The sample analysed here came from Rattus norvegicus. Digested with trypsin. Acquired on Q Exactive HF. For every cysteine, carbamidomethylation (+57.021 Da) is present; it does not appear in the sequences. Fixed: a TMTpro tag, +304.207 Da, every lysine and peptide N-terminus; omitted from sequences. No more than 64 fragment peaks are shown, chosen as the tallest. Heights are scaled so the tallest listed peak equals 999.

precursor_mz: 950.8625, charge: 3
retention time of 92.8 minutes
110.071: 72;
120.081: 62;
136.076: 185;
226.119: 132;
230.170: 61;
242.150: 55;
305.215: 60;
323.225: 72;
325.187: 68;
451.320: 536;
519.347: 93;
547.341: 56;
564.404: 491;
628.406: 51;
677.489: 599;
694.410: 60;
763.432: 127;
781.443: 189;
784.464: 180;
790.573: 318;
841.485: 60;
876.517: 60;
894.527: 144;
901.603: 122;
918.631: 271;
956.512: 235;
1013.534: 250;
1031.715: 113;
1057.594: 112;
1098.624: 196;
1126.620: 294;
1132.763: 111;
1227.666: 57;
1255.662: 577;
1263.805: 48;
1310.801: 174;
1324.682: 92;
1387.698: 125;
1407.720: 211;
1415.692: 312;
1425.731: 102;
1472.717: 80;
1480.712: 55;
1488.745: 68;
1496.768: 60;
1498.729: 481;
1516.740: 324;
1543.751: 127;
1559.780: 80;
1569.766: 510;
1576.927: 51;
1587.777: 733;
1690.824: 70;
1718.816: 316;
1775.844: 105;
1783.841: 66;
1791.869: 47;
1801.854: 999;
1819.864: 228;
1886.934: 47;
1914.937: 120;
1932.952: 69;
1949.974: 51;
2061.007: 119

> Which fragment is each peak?
y1 = 451.320, y2 = 564.404, y3 = 677.489, y4 = 790.573, y5 = 918.631, y6 = 1031.715, y7 = 1132.763, y8 = 1263.805, b2 = 519.347, b4 = 784.464, b5 = 841.485, b6 = 956.512, b7 = 1013.534, b8 = 1126.620, b9 = 1255.662, b10 = 1415.692, b11 = 1516.740, b12 = 1587.777, b13 = 1718.816, b14 = 1819.864, b15 = 1932.952, b16 = 2061.007, y5-NH3 = 901.603, b11-H2O = 1498.729, b12-H2O = 1569.766, b14-H2O = 1801.854, b15-H2O = 1914.937, a3 = 628.406, a8 = 1098.624, a9 = 1227.666, a10 = 1387.698, a11 = 1488.745, a12 = 1559.780, a13 = 1690.824, a14 = 1791.869, internal IQ = 242.150, Imm-H = 110.071, tag ion = 305.215

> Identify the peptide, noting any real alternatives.
TLHQGDGLECTAMTIQILLK (0.99)

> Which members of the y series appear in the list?
y1, y2, y3, y4, y5, y6, y7 and y8.

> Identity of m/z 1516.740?
You are looking at b11 at m/z 1516.740, which corresponds to the first 11 residues (TLHQGDGLECT), charge 1+.